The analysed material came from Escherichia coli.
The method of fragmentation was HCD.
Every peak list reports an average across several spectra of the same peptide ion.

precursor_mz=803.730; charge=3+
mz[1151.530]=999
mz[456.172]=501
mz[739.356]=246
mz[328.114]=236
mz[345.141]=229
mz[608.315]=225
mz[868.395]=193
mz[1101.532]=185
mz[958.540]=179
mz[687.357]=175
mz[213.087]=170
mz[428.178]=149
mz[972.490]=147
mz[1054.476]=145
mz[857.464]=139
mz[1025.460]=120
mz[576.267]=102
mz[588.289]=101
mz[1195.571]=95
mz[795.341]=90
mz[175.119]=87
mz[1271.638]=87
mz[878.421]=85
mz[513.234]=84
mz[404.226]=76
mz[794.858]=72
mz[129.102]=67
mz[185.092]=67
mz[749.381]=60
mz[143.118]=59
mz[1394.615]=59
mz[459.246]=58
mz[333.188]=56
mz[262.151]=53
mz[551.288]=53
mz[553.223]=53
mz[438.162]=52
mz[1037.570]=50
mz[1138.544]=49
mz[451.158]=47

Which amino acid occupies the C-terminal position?
Arginine (R)

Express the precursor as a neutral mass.
First m/z − 1.00728, then × 3: 2408.168 Da.

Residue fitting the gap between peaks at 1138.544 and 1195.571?
A difference of 57.027 is observed; it matches glycine (G), residue mass 57.021.

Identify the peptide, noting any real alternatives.
* KGYATDIEM(ox)IGIEDGIVEFHR (confidence 99%)

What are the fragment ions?
175.119 -> y1, 459.246 -> y3, 513.234 -> b9 2+, 588.289 -> y4, 687.357 -> y5, 749.381 -> b7, 857.464 -> y7, 878.421 -> b8, 972.490 -> y8, 1025.460 -> b9, 1101.532 -> y9, 1138.544 -> b10, 1195.571 -> b11, 1271.638 -> y11

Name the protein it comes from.
Metal-binding protein ZinT (zinT, P76344), residues 99 to 119.

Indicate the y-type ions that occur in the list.
y1, y3, y4, y5, y7, y8, y9 and y11.